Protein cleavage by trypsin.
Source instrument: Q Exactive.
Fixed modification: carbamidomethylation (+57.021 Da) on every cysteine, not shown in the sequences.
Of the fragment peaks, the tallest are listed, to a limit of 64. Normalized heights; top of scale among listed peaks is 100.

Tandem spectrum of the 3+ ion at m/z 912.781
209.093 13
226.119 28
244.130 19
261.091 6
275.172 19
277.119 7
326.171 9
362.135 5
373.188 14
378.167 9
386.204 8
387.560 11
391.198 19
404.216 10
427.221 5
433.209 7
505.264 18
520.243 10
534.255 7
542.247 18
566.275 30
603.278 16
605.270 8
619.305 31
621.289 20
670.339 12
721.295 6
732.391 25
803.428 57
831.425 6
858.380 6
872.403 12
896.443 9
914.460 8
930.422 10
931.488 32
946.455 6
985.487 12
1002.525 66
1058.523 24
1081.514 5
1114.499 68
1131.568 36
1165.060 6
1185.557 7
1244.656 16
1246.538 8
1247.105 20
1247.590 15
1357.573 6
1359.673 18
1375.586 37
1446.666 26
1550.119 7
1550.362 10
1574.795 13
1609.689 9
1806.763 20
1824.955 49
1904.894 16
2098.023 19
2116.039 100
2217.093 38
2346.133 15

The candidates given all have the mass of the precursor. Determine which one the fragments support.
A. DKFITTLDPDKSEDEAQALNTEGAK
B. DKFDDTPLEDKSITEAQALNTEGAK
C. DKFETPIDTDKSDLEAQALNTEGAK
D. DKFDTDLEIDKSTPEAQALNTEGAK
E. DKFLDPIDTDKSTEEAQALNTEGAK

DKFETPIDTDKSDLEAQALNTEGAK, listed as C. Compare the matched b and y ions: 14 for A, 16 for B, 23 for C, 14 for D and 14 for E.

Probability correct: 99%
Peak annotations: b2-H2O = 226.119; b2 = 244.130; y3 = 275.172; internal FE = 277.119; internal PID = 326.171; b3-H2O = 373.188; internal FET = 378.167; y4-H2O = 386.204; b3 = 391.198; y4 = 404.216; internal TPID = 427.221; y5 = 505.264; b4 = 520.243; internal PIDTD = 542.247; b5-H2O = 603.278; y6 = 619.305; b5 = 621.289; internal PIDTDK = 670.339; y7 = 732.391; y8 = 803.428; b7 = 831.425; y9-NH3 = 914.460; y9 = 931.488; b8 = 946.455; y10 = 1002.525; y20 2+ = 1058.523; y11 = 1131.568; y22-NH3 2+ = 1165.060; y12 = 1244.656; y23 2+ = 1247.105; y13 = 1359.673; y15 = 1574.795; y20-H2O = 2098.023; y20 = 2116.039; y21 = 2217.093; y22 = 2346.133